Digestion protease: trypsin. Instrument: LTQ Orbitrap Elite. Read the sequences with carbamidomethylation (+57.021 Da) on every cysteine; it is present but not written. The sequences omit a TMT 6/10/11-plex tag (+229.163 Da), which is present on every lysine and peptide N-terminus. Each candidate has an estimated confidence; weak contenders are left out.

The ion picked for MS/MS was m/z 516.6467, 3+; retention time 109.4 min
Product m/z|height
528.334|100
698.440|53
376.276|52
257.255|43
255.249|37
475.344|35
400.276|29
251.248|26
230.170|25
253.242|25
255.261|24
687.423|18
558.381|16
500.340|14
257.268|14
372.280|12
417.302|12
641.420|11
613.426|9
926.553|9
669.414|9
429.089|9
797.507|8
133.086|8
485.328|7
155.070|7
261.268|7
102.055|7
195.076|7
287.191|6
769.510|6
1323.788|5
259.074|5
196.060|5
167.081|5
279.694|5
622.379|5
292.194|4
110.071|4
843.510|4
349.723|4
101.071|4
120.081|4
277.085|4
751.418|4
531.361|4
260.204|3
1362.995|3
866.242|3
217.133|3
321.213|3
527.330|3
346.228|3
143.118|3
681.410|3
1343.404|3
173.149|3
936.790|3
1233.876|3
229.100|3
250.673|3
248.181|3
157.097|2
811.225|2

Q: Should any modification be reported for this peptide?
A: Yes. Mods: oxidation on M8.

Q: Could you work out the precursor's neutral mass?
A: Neutral mass = 3 × (m/z − 1.00728) = 1546.918 Da.

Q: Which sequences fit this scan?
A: GLQIGVEM[Oxidation]VK, very strong

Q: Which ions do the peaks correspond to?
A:
- y(1), 376.28
- y(2), 475.34
- y(3), 622.38
- y(4), 751.42
- b(1), 287.19
- b(2), 400.28
- b(3), 528.33
- b(4), 641.42
- b(5), 698.44
- b(6), 797.51
- b(7), 926.55
- y(3)-CH4SO, 558.38
- y(4)-CH4SO, 687.42
- y(6)-CH4SO, 843.51
- b(5)-NH3, 681.41
- a(2), 372.28
- a(3), 500.34
- a(4), 613.43
- a(6), 769.51
- internal GV, 157.10
- internal EM[Oxidation]-H2O, 259.07
- internal EM[Oxidation], 277.09
- immonium Q, 101.07
- immonium E, 102.06
- whole tag, 230.17

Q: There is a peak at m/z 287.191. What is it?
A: m/z 287.191 corresponds to b(1), i.e. the first residue (G), charge 1+.

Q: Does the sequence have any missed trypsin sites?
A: There are none.

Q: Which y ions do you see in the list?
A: y1, y2, y3 and y4.